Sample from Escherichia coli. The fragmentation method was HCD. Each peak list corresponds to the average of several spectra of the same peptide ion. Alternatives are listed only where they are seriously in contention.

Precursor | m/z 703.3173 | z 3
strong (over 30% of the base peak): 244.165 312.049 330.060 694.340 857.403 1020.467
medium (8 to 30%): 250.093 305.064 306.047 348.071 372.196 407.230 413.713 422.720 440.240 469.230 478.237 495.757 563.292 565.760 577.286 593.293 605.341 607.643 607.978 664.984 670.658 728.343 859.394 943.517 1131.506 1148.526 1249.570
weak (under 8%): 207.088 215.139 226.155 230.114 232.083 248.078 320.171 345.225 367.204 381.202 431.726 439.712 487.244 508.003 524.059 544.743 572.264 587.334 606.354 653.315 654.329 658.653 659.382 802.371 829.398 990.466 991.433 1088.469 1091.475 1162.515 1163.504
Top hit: SH(+79.97)LKDPTTQYYTGEYPK
Confidence: 0.99
Modified residues: phosphorylation on H2
Calculated monoisotopic mass: 2106.9300 Da
Bond coverage: 9 of 16
Residues the ladder does not order: S1-H2, L3-T7, G13-E14, P16-K17
Assignments:
y2-H2O: 226.155
y2: 244.165
b2: 305.064
y3: 407.230
b9++: 544.743
y9-H2O++: 565.760
y5: 593.293
precursor-H3PO4+++: 670.658
y6: 694.340
y7: 857.403
y8: 1020.467
b9: 1088.469
y9-NH3: 1131.506
y9: 1148.526
y10: 1249.570